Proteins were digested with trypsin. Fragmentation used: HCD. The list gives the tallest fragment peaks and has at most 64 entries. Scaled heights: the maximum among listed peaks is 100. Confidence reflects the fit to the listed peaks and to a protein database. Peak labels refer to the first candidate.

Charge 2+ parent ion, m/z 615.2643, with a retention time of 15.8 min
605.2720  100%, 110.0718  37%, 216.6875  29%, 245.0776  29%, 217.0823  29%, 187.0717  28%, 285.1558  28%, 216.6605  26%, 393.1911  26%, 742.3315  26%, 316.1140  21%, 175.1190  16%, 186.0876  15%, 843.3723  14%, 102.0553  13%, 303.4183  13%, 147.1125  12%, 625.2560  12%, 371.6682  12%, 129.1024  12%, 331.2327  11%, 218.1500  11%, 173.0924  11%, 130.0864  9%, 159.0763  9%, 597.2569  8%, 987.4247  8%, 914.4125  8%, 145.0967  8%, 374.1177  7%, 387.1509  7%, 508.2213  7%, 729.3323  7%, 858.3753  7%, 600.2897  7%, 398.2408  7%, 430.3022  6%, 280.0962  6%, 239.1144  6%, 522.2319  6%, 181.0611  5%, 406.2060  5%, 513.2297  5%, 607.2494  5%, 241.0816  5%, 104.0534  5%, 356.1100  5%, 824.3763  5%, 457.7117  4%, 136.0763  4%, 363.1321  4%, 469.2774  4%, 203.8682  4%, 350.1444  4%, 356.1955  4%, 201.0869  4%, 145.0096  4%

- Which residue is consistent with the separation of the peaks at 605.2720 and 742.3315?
  The gap comes to 137.0595. The residue that fits is histidine (H), residue mass 137.0589.

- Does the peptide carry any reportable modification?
  Negative.

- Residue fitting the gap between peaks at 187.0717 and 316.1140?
  The spacing of 129.0423 matches glutamate (E), whose residue mass is 129.0426.

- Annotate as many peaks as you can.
  102.0553 -> immonium E, 104.0534 -> immonium M, 110.0718 -> immonium H, 145.0967 -> internal AT-CO, 159.0763 -> a2, 173.0924 -> internal AT, 175.1190 -> y1, 187.0717 -> b2, 201.0869 -> internal EA, 217.0823 -> internal DE-CO, 239.1144 -> internal TH, 245.0776 -> internal DE, 316.1140 -> b3, 350.1444 -> internal HPD, 371.6682 -> y6(2+), 387.1509 -> b4, 393.1911 -> y3, 457.7117 -> y8(2+), 508.2213 -> y4, 513.2297 -> y9-H2O(2+), 522.2319 -> y9(2+), 605.2720 -> y5, 607.2494 -> b6-H2O, 625.2560 -> b6, 742.3315 -> y6, 843.3723 -> y7, 914.4125 -> y8

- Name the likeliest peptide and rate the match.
  ADEATHPDSMR - 0.99

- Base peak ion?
  m/z 605.2720, ion y5, the last 5 residues (PDSMR), charge 1+.

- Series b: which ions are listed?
  b2, b3, b4 and b6.

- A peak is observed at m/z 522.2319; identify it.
  The ion y9(2+) accounts for m/z 522.2319: the last 9 residues (EATHPDSMR), charge 2+.

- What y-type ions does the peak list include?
  y1, y3, y4, y5, y6, y7, y8 and y9.